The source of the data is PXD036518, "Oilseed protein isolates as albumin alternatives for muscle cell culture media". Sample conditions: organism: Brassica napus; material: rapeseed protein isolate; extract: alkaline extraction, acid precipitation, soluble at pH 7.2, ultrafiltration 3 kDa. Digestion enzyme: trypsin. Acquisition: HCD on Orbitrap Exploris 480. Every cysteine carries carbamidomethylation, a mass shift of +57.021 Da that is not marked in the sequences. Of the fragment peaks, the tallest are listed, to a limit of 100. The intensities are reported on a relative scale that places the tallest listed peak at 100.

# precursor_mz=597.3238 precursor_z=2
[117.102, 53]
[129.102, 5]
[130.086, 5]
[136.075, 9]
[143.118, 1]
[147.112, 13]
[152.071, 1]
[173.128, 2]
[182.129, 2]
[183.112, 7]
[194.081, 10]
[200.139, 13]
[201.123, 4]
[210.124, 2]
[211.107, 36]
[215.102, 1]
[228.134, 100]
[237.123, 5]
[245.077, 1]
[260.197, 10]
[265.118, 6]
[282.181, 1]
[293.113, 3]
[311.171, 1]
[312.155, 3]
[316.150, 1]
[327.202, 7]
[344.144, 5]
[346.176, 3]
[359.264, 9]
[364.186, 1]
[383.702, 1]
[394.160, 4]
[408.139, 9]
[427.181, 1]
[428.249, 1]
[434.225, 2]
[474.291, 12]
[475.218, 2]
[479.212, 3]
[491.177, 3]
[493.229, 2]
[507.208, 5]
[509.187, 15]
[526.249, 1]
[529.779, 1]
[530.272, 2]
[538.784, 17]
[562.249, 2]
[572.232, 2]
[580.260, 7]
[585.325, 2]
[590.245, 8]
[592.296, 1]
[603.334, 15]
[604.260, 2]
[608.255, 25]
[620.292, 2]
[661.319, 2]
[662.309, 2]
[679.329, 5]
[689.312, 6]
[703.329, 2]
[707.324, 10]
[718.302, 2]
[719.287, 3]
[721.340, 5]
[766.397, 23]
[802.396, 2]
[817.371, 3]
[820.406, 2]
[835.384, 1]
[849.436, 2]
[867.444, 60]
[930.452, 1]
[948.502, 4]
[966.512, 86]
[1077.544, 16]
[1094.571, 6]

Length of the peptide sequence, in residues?
10 residues long.

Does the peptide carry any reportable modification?
No, none to report.

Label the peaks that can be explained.
147.112: y1 +K, 260.197: y2 +I, 359.264: y3 +V, 474.291: y4 +D, 603.334: y5 +E, 766.397: y6 +Y, 383.702: y6++, 867.444: y7 +T, 434.225: y7++, 966.512: y8 +V, 1094.571: y9 +Q, 228.134: b2 +VQ, 327.202: b3 +V, 428.249: b4 +T, 835.384: b7 +YED, 129.102: y1-H2O, 130.086: y1-NH3, 585.325: y5-H2O, 849.436: y7-H2O, 948.502: y8-H2O, 1077.544: y9-NH3, 538.784: y9-H2O++, 210.124: b2-H2O, 211.107: b2-NH3, 703.329: b6-NH3, 817.371: b7-H2O, 200.139: a2, 173.128: internal-VT-CO, 183.112: internal-VT-H2O, 201.123: internal-VT, 215.102: internal-DV, 237.123: internal-TY-CO, 245.077: internal-ED, 265.118: internal-TY, 293.113: internal-YE, 344.144: internal-EDV, 346.176: internal-VTY-H2O, 364.186: internal-VTY, 394.160: internal-TYE, 408.139: internal-YED, 493.229: internal-VTYE, 507.208: internal-YEDV, 509.187: internal-TYED, 136.075: imm Y

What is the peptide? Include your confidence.
VQVTYEDVIK
Estimated probability: 0.99

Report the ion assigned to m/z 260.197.
The peak at m/z 260.197 is y2: the last 2 residues (IK), charge 1+.